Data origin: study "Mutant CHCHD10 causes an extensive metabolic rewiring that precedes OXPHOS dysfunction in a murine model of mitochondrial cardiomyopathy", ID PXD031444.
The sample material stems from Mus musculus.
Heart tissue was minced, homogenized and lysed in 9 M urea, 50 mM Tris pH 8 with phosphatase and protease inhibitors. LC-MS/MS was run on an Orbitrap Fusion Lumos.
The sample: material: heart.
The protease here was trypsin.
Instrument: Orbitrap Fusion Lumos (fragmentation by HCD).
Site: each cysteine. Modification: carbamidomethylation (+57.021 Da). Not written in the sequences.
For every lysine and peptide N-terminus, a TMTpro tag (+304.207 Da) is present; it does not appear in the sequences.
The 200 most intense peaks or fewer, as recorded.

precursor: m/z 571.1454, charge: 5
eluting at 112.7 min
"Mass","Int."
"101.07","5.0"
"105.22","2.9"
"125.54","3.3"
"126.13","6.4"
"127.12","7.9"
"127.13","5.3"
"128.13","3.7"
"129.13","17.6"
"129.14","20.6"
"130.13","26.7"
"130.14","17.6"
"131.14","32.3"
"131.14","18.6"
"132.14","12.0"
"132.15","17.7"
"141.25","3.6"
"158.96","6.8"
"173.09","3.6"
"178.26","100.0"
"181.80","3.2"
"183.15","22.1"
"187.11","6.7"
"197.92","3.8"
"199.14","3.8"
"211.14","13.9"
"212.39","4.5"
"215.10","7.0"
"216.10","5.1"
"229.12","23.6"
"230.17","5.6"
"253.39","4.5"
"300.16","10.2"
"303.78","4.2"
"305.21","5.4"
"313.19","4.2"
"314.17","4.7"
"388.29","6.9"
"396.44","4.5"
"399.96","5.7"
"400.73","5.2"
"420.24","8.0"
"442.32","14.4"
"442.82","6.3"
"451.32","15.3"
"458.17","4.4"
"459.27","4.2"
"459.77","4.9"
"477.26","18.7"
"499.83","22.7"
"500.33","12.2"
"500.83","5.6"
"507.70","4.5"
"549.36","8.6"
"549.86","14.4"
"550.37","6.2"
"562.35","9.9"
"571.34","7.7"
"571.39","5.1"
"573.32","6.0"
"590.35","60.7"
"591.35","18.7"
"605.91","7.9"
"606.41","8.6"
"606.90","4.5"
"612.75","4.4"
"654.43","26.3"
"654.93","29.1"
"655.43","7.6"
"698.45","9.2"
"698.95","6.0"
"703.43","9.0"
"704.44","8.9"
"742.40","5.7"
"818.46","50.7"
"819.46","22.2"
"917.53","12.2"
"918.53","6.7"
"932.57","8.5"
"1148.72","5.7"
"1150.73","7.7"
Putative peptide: DGLLDVVEALQSPLVDKK (99%)
Formula: C110[13C]21H222N24[15N]6O38; Precursor error: +0.6 ppm; Explained intensity: 62%; Backbone bonds with an ion: 12 of 17; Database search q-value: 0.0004; Order taken from the database: V7-S12
Fragment ions: 101.07 Imm-Q, 126.13 tag reporter, 127.12 tag reporter, 127.13 tag reporter, 128.13 tag reporter, 129.13 tag reporter, 129.14 tag reporter, 130.13 tag reporter, 130.14 tag reporter, 131.14 tag reporter, 131.14 tag reporter, 132.14 tag reporter, 132.15 tag reporter, 300.16 int VEA, 305.21 cleaved tag, 313.19 int ALQ, 314.17 int DVV, 420.24 b1, 442.32 y2++, 442.82 y2++ 13C, 451.32 y1, 477.26 b2, 499.83 y3++, 500.33 y3++ 13C, 500.83 y3++ 13C2, 549.36 y4++, 562.35 a3, 590.35 b3, 591.35 b3 13C, 605.91 y5++, 606.41 y5++ 13C, 654.43 y6++, 654.93 y6++ 13C, 655.43 y6++ 13C2, 703.43 b4, 818.46 b5, 819.46 b5 13C, 917.53 b6, 918.53 b6 13C